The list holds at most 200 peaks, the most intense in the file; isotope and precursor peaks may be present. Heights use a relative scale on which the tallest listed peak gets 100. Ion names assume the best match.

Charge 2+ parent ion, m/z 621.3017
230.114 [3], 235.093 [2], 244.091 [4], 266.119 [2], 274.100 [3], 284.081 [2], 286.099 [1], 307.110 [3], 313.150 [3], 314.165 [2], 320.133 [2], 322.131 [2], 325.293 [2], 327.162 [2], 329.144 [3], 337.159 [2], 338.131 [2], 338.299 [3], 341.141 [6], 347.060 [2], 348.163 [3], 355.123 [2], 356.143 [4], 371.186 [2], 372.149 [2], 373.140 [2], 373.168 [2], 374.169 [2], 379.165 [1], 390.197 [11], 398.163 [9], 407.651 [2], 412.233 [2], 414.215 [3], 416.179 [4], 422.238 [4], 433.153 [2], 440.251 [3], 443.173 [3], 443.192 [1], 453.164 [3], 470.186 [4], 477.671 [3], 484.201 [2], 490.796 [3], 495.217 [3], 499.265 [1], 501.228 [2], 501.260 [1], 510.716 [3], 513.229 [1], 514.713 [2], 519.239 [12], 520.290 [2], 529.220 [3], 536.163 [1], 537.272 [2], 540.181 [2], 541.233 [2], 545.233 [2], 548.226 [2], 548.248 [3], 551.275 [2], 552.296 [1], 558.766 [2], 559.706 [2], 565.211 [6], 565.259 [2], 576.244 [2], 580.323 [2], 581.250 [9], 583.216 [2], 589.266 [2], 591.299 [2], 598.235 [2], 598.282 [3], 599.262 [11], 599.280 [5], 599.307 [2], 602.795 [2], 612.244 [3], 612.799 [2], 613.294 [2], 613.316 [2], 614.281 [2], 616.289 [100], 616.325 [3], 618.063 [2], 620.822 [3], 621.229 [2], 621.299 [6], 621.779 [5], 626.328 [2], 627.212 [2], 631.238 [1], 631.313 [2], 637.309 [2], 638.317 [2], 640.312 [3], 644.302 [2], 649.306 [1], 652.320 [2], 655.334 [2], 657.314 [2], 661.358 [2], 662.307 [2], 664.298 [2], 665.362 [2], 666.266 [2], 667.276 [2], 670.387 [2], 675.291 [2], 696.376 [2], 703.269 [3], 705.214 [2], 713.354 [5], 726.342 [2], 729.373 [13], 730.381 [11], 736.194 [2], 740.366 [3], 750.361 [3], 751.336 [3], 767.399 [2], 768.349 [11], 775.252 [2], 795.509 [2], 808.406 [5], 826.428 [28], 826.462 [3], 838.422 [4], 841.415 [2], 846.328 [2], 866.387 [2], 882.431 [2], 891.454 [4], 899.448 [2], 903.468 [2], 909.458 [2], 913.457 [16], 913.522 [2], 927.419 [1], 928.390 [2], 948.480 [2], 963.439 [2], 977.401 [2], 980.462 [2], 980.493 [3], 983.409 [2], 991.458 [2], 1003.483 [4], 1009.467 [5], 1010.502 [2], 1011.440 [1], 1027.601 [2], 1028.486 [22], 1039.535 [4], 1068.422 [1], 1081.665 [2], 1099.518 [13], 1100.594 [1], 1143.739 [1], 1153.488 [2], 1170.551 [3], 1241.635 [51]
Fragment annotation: 390.197 = y3 | 519.239 = y4 | 616.289 = y5 | 729.373 = y6 | 826.428 = y7 | 913.457 = y8 | 1028.486 = y9 | 1099.518 = y10 | 1170.551 = y11 | 329.144 = b4 | 416.179 = b5 | 513.229 = b6 | 373.168 = y3-NH3 | 501.228 = y4-H2O | 598.282 = y5-H2O | 599.262 = y5-NH3 | 808.406 = y7-H2O | 398.163 = b5-H2O | 495.217 = b6-H2O | 621.299 = precursor++ | 244.091 = int(EN) | 274.100 = int(ADS) | 341.141 = int(PEN) | 470.186 = int(PENE) | 730.381 = y6 iso1
Possible peptides: {"AAADSPLPENEK": "99%"}
Chemical formula: C52H84N14O21
Bonds covered: 9 of 11
Protein match: Protein LEG1 homolog (LOC116066504, A0A8C9WWS1)
Protein positions: 192-203
Residues whose order the peaks leave open: N10-K12

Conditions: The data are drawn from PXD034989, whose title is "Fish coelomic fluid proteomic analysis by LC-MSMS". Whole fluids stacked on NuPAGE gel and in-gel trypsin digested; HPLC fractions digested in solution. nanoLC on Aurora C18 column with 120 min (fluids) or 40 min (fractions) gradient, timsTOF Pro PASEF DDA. Peptides were generated by digestion with trypsin. What were the spectra measured on? timsTOF Pro.